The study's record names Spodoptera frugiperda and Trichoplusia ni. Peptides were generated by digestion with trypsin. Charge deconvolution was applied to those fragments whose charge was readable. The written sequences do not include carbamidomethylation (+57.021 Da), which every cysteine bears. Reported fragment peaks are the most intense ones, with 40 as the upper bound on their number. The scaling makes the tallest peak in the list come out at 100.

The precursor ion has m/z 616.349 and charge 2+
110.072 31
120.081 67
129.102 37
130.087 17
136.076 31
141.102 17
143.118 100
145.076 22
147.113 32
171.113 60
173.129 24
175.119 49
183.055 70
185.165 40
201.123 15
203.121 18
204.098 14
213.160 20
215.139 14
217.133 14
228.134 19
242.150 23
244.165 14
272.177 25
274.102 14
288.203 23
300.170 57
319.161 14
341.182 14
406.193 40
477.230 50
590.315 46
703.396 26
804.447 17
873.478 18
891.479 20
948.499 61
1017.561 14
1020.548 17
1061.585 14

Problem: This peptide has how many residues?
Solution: Residues: 13.

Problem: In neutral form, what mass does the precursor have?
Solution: The m/z less the proton mass (1.00728), all multiplied by 2, is 1230.683 Da.

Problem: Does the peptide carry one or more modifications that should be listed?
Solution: No.

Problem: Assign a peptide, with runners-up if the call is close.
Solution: GLLGSTIIASGDK (0.99)

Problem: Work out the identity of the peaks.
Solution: 147.113 = y1; 319.161 = y3; 406.193 = y4; 477.230 = y5; 590.315 = y6; 703.396 = y7; 804.447 = y8; 891.479 = y9; 948.499 = y10; 1061.585 = y11; 171.113 = b2; 129.102 = y1-H2O; 130.087 = y1-NH3; 143.118 = a2; 215.139 = internal TI

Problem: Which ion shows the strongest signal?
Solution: The ion a2 gives the peak at m/z 143.118; it corresponds to the first 2 residues (GL), charge 1+, minus CO.

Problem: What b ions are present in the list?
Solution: b2.